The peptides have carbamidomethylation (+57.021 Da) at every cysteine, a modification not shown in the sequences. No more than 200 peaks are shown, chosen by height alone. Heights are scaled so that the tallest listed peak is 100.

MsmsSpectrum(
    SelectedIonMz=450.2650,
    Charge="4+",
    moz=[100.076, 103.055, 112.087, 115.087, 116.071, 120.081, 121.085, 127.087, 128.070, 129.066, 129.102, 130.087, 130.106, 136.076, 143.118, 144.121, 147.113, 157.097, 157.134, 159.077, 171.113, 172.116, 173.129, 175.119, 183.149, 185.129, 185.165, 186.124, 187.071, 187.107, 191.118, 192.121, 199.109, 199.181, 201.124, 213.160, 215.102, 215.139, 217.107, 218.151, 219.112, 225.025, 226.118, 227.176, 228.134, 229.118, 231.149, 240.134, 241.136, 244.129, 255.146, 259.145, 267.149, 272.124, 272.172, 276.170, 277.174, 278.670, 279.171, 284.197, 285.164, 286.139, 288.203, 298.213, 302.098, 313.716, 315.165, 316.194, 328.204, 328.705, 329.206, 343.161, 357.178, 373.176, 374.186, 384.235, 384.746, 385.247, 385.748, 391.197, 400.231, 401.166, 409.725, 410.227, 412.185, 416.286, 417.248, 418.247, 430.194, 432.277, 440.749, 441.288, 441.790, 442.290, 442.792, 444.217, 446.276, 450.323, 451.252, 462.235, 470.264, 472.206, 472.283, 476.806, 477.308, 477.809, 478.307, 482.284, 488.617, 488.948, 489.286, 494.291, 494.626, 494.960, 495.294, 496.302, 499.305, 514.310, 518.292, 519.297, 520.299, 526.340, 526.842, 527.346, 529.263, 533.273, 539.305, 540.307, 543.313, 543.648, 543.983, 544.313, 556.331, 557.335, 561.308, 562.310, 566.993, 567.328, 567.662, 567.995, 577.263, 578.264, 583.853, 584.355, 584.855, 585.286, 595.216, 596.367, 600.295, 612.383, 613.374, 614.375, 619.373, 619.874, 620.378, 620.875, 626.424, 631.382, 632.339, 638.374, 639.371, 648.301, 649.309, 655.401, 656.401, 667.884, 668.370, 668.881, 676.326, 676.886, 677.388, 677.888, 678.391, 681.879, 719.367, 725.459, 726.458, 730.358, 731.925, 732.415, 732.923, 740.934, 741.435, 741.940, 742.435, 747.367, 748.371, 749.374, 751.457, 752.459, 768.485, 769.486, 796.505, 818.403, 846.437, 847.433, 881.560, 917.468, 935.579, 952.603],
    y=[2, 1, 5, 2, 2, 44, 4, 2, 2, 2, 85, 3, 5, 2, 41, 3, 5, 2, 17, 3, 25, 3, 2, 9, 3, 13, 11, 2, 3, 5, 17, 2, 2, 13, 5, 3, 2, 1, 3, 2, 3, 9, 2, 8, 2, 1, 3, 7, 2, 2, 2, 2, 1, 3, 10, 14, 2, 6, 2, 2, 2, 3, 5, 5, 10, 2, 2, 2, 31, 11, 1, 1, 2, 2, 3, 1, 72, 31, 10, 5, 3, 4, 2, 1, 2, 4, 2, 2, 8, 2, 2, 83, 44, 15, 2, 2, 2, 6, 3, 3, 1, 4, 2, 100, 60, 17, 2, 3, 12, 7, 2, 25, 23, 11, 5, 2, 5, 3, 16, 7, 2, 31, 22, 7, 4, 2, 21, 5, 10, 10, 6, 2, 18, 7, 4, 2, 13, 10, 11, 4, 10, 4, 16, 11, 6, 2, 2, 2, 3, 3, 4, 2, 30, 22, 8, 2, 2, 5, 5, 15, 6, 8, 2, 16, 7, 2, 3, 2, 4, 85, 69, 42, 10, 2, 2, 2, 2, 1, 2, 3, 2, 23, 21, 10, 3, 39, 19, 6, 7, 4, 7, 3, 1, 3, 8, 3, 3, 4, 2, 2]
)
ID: VAFKDADVALLVGARPR (very strong)
Modified residues: none | Precursor error: +2.7 ppm | Bonds covered: 15 of 16 | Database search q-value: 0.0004 | Protein: Malate dehydrogenase 1 (mdh1, Q2T7J2) | Residues: 77-93 | Precursor neutral mass: 1797.031 Da
Fragment ions: 175.119 [y1], 272.172 [y2], 499.305 [y4], 556.331 [y5], 278.670 [y5++], 655.401 [y6], 328.204 [y6++], 768.485 [y7], 384.746 [y7++], 881.560 [y8], 441.288 [y8++], 952.603 [y9], 476.806 [y9++], 526.340 [y10++], 583.853 [y11++], 619.373 [y12++], 676.886 [y13++], 740.934 [y14++], 494.291 [y14+++], 543.313 [y15+++], 566.993 [y16+++], 171.113 [b2], 446.276 [b4], 561.308 [b5], 632.339 [b6], 747.367 [b7], 374.186 [b7++], 846.437 [b8], 917.468 [b9], 255.146 [y2-NH3], 482.284 [y4-NH3], 539.305 [y5-NH3], 638.374 [y6-NH3], 751.457 [y7-NH3], 935.579 [y9-NH3], 667.884 [y13-H2O++], 668.370 [y13-NH3++], 731.925 [y14-H2O++], 732.415 [y14-NH3++], 143.118 [a2], 719.367 [a7], 129.066 [internal GA], 129.102 [internal VG-CO], 157.097 [internal VG], 157.134 [internal AL-CO], 159.077 [internal DA-CO], 185.129 [internal AL], 185.165 [internal LV-CO], 187.071 [internal DA], 187.107 [internal DV-CO], 191.118 [internal AF-CO], 199.181 [internal LL-CO], 213.160 [internal LV], 215.102 [internal DV], 219.112 [internal AF], 227.176 [internal LL], 228.134 [internal VGA], 244.129 [internal KD], 276.170 [internal FK], 284.197 [internal VAL], 286.139 [internal ADV], 298.213 [internal ALL], 302.098 [internal DAD], 315.165 [internal KDA], 357.178 [internal ADVA], 384.235 [internal VGAR], 391.197 [internal FKD], 401.166 [internal DADV], 430.194 [internal KDAD], 462.235 [internal AFKD], 112.087 [imm. R-NH3], 120.081 [imm. F], 121.085 [imm. F M+1], 130.106 [internal VG-CO M+1], 144.121 [a2 M+1], 172.116 [b2 M+1], 192.121 [internal AF-CO M+1], 277.174 [internal FK M+1], 279.171 [y5++ M+1], 328.705 [y6++ M+1], 329.206 [y6++ M+2], 385.247 [y7++ M+1], 385.748 [y7++ M+2], 441.790 [y8++ M+1], 442.290 [y8++ M+2], 442.792 [y8++ M+3], 477.308 [y9++ M+1], 477.809 [y9++ M+2], 478.307 [y9++ M+3], 494.626 [y14+++ M+1], 494.960 [y14+++ M+2], 495.294 [y14+++ M+3], 526.842 [y10++ M+1], 527.346 [y10++ M+2], 540.307 [y5-NH3 M+1], 543.648 [y15+++ M+1], 543.983 [y15+++ M+2], 544.313 [y15+++ M+3], 557.335 [y5 M+1], 562.310 [b5 M+1], 567.328 [y16+++ M+1], 567.662 [y16+++ M+2], 567.995 [y16+++ M+3], 584.355 [y11++ M+1], 584.855 [y11++ M+2], 619.874 [y12++ M+1], 620.378 [y12++ M+2], 620.875 [y12++ M+3], 656.401 [y6 M+1], 677.388 [y13++ M+1], 677.888 [y13++ M+2], 678.391 [y13++ M+3], 732.923 [y14-NH3++ M+1], 741.435 [y14++ M+1], 741.940 [y14++ M+2], 742.435 [y14++ M+3], 748.371 [b7 M+1], 749.374 [b7 M+2], 752.459 [y7-NH3 M+1], 769.486 [y7 M+1], 847.433 [b8 M+1]

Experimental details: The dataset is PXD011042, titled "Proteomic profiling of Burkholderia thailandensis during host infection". The study's record names Homo sapiens and Burkholderia thailandensis. Experimental condition: extract: total lysate (input); fraction: gel band 10. Enzymatic digestion was performed using trypsin. Recorded on Q Exactive.